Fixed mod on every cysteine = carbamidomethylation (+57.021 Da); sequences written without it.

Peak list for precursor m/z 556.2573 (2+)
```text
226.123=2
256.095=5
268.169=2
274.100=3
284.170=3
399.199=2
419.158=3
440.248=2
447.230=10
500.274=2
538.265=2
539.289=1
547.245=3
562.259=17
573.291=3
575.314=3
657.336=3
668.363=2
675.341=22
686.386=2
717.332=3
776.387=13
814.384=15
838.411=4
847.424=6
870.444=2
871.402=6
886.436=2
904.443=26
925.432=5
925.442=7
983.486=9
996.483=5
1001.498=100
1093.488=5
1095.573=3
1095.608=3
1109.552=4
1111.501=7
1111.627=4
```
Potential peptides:
  DASYLYDHK (0.99)
Modifications: none
Monoisotopic mass: 1110.4982 Da
Mass error: +1.7 ppm
Share of listed intensity explained: 26%
Bonds covered: 7 of 8
Precursor neutral mass: 1110.500 Da
Order not shown by the fragments: H8-K9
Peaks accounted for: 284.17 is y2; 399.20 is y3; 562.26 is y4; 675.34 is y5; 838.41 is y6; 925.44 is y7; 996.48 is y8; 274.10 is b3; 657.34 is y5-H2O; 256.10 is b3-H2O; 419.16 is b4-H2O; 547.25 is precursor-H2O++; 1111.50 is precursor

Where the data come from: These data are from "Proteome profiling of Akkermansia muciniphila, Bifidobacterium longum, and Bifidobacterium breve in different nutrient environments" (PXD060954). The analysed material came from Akkermansia muciniphila ATCC BAA-835. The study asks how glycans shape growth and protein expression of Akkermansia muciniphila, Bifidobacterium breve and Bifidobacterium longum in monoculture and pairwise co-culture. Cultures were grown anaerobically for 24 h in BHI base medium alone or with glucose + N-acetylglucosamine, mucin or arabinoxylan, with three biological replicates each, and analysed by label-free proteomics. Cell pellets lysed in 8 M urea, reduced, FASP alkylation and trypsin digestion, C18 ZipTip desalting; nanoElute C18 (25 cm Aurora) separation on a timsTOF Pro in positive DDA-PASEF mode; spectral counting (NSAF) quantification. Experimental condition: strain: ATCC BAA-835; treatment: monoculture; medium: BHI base medium; material: cell pellet; time: 24 h. The peptides come from proteins digested with trypsin. Instrument for these spectra: timsTOF Pro.